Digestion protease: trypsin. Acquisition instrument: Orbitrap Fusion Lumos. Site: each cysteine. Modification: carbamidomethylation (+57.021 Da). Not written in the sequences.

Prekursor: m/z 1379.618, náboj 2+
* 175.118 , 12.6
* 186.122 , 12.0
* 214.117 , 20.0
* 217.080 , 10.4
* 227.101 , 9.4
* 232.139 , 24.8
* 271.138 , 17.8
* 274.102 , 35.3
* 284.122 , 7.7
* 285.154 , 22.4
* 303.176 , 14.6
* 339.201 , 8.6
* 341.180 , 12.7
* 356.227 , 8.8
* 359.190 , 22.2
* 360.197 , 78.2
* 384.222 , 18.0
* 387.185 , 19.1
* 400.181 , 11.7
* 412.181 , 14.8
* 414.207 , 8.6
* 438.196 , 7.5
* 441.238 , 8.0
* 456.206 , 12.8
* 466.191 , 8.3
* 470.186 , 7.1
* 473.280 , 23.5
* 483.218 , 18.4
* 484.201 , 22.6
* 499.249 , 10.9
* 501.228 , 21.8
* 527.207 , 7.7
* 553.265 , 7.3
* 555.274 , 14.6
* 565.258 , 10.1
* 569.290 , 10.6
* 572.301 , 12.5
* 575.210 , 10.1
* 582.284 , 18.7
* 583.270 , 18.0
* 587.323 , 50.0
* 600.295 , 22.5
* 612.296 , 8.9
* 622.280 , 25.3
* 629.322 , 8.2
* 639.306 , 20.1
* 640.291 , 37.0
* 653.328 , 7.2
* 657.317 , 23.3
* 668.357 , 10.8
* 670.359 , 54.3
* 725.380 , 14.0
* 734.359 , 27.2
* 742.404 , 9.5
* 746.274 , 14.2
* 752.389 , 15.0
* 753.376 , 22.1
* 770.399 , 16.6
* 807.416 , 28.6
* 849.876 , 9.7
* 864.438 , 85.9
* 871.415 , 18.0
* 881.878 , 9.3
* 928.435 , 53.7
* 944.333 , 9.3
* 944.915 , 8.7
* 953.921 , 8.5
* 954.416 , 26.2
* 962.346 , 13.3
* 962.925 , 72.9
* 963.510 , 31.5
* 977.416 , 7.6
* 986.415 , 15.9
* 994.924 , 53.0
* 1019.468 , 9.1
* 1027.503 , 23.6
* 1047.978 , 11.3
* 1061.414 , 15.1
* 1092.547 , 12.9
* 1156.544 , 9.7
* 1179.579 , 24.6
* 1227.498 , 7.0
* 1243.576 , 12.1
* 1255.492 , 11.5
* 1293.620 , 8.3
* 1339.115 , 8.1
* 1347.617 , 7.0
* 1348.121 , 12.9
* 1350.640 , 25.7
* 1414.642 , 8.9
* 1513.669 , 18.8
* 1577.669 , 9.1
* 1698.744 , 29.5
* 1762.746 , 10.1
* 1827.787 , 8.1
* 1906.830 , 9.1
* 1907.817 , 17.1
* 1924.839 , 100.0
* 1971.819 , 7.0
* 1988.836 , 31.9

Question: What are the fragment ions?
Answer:
175.118,y1
186.122,int NV-28
214.117,int NV
217.080,b2
227.101,int PE
232.139,y2
271.138,int NVG
274.102,b3
284.122,int PEG
285.154,int GLN
303.176,y3
359.190,a4
360.197,y4
384.222,int GLNV
387.185,b4
400.181,int DGLN
412.181,int PEGQ
473.280,y5
483.218,b5-18
484.201,b5-17
501.228,b5
572.301,a6
575.210,int PEGQM(+31.99)
582.284,b6-18
583.270,b6-17
587.323,y6
600.295,b6
629.322,a7
639.306,b7-18
640.291,b7-17
657.317,b7
670.359,y7-64
734.359,y7
742.404,a8
752.389,b8-18
753.376,b8-17
770.399,b8
807.416,y8-64
849.876,y17-64^2+
864.438,y9-64
871.415,y8
881.878,y17^2+
928.435,y9
962.925,y19-64^2+
963.510,y10-64
986.415,y19-17^2+
994.924,y19^2+
1027.503,y10
1092.547,y11-64
1156.544,y11
1179.579,y12-64
1243.576,y12
1293.620,y13-64
1347.617,precursor-64^2+
1348.121,precursor-64^2+ 13C
1350.640,y14-64
1414.642,y14
1513.669,y15-64
1577.669,y15
1698.744,y17-64
1762.746,y17
1827.787,y18-64
1924.839,y19-64
1971.819,y19-17
1988.836,y19

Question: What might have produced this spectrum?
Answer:
1. TDGLNVGLPEGQM(+31.99)GNSEVGHM(+15.99)NLGAGR | good, 90%

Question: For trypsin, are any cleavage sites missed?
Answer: No missed sites.

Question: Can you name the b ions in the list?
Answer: b2, b3, b4, b5, b6, b7 and b8.